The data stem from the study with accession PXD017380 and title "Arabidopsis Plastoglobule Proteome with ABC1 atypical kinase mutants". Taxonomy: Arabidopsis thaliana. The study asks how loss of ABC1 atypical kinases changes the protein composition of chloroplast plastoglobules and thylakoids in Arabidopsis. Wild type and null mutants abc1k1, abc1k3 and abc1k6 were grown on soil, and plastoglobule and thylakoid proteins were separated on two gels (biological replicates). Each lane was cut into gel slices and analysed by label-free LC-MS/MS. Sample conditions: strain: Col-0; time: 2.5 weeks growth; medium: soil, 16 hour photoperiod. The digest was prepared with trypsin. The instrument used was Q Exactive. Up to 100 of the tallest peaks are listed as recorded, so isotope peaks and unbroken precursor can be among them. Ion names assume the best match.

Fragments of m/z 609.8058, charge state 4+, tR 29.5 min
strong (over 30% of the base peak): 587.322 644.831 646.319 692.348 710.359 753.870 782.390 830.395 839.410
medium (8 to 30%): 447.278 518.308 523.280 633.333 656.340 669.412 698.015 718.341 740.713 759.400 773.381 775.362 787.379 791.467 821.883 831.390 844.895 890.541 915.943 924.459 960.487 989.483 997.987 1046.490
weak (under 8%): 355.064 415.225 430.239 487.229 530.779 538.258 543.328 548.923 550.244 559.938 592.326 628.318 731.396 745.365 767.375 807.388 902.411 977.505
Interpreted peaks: y5 (518.31), y6 +D (633.33), y10++ (530.78), y11++ +L (587.32), y12++ +D (644.83), y13++ +M (710.36), y14++ +S (753.87), y15++ +G (782.39), y16++ +N (839.41), y16+++ (559.94), y18++ +GI (924.46), y19++ +F (997.99), y20+++ +P (698.02), y21+++ +K (740.71), b6 (646.32), b7 +I (759.40), y4-NH3 (430.24), y14-NH3++ (745.37), y15-H2O++ (773.38), y16-H2O++ (830.40), y18-NH3++ (915.94), y19-NH3++ (989.48), b6-H2O (628.32)
Match: TDKPFGINGSMDLRDGVDASGRK
Reliability: 99%
Alternative assignments: -
Precursor mass error: +3.2 ppm
Backbone bonds with an ion: 14 of 22
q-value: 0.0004
Neutral mass: 2435.194 Da
Residues whose order the peaks leave open: T1-D2, R14-V17, A19-K23